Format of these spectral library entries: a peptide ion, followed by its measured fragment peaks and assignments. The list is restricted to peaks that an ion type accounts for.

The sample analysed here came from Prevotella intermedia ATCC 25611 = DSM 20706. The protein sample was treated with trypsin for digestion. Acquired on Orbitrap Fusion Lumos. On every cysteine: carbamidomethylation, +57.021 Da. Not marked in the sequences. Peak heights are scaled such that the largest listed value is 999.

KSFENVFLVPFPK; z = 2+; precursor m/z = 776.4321
101.107 37 a1
120.081 56 imm(F)
129.102 314 y1-H2O
130.086 33 y1-NH3
147.113 86 y1
198.124 24 b2-H2O
216.134 42 b2
217.133 66 internal PF-CO
226.155 161 y2-H2O
244.165 999 y2
245.129 44 internal PF
360.228 22 internal VFL
361.187 22 internal NVF
391.234 78 y3
474.272 23 internal NVFL
488.287 569 y4
490.230 35 internal FENV
492.246 39 b4
587.355 87 y5
589.262 62 b5-NH3
606.290 24 b5
677.361 44 a6
688.334 41 b6-NH3
700.440 46 y6
705.358 78 b6
767.429 23 p-H2O++
767.921 25 p-NH3++
768.420 31 p-NH3++ 13C
847.507 140 y7
852.426 84 b7
937.513 33 a8
946.577 43 y8
948.486 29 b8-NH3
965.509 152 b8
1046.564 29 b9-H2O
1047.558 53 b9-NH3
1060.620 52 y9
1064.577 300 b9
1189.662 40 y10
1308.698 103 b11
1336.723 60 y11
1423.759 87 y12
Chance of being right: 99%

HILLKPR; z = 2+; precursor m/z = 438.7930
84.080 85 imm(K-NH3)
86.096 183 imm(L/I)
110.071 601 imm(H)
175.119 106 y1
223.155 654 a2
227.175 33 internal IL
251.150 273 b2
255.146 227 y2-NH3
272.172 798 y2
346.224 70 b3-H2O
370.261 52 y6++
400.267 43 y3
513.351 172 y4
609.407 40 y5-NH3
626.435 999 y5
739.518 314 y6
Chance of being right: 99%

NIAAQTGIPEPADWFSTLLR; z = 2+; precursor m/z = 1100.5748
175.119 28 y1
200.103 14 internal AQ
200.139 99 a2
212.103 15 internal QT-H2O
227.103 15 internal PE
228.134 150 b2
230.114 26 internal QT
271.140 15 internal AAQ
271.177 11 a3
282.146 13 b3-NH3
284.124 12 internal PAD
287.135 13 internal QTG
299.172 131 b3
301.151 15 internal AQT
370.209 45 b4
372.188 16 internal AAQT
400.220 15 internal QTGI
401.288 12 y3
498.269 12 b5
510.220 13 internal PEPAD
589.366 20 y5
599.315 30 b6
638.326 32 b7-H2O
639.313 38 b7-NH3
656.336 59 b7
736.437 18 y6
751.409 26 b8-H2O
752.396 25 b8-NH3
769.421 31 b8
922.515 203 y7
1037.540 14 y8
1205.630 204 y10
1334.671 17 y11
1413.714 24 y12-H2O
1414.706 41 y12-NH3
1431.725 999 y12
1544.807 27 y13
1545.806 33 y13 13C
1601.830 108 y14
1702.876 83 y15
1813.912 13 y16-NH3
1830.947 21 y16
1901.971 19 y17
Chance of being right: 99%

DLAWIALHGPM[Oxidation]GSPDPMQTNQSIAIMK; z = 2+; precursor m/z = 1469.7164
129.102 92 y1-H2O
147.113 155 y1
159.092 401 imm(W)
201.123 100 a2
229.118 183 b2
258.123 127 internal AW
278.154 486 y2
300.156 465 b3
357.159 140 internal PMQ
371.208 134 internal LAW
391.238 336 y3
458.241 154 a4
462.275 753 y4
486.235 691 b4
575.359 224 y5
599.320 377 b5
642.362 145 a6
662.391 347 y6
670.357 872 b6
700.310 161 internal PMQTNQ
783.440 352 b7
790.449 97 y7
892.504 224 a8
904.492 173 y8
920.500 670 b8
977.521 486 b9
1005.539 142 y9
1046.504 111 y20-CH4SO++
1047.003 162 y20-CH4SO++ 13C
1078.499 119 y20++
1133.594 99 y10
1221.607 138 b11
1301.663 156 b13-CH4SO
1344.674 111 y12-NH3
1347.651 202 b13-H2O
1361.692 999 y12
1365.663 371 b13
1437.716 193 p-CH4SO++
1438.219 553 p-CH4SO++ 13C
1461.216 92 p-NH3++
1513.743 526 b15-CH4SO
1573.771 212 y14
1574.775 228 y14 13C
1577.743 532 b15
1578.745 624 b15 13C
1805.835 99 b17
1806.836 135 b17 13C
1954.937 160 y19-CH4SO
1955.940 213 y19-CH4SO 13C
Chance of being right: 99%

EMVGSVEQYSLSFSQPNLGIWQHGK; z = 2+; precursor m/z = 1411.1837
136.076 130 imm(Y)
226.118 113 internal QP
233.095 95 a2
240.098 64 internal EQ-H2O
258.108 86 internal EQ
261.091 145 b2
325.188 96 internal PNL
341.194 418 y3
342.148 132 b3-H2O
373.172 113 internal GSVE
399.170 106 b4-H2O
451.242 67 y4-H2O
469.252 149 y4
486.202 155 b5-H2O
495.293 66 internal PNLGI
504.213 73 b5
585.271 206 b6-H2O
603.281 86 b6
655.332 436 y5
714.315 83 b7-H2O
768.414 65 y6
825.437 380 y7
860.386 81 b8
938.520 158 y8
1005.434 84 b9-H2O
1023.447 62 b9
1052.562 68 y9
1132.595 99 y10-NH3
1149.616 999 y10
1260.652 185 y11-NH3
1364.705 270 y12
1511.777 142 y13
1512.777 152 y13 13C
1598.807 216 y14
1599.808 276 y14 13C
1711.889 82 y15
1798.923 122 y16
1799.922 210 y16 13C
1961.986 71 y17
1962.990 103 y17 13C
Chance of being right: 99%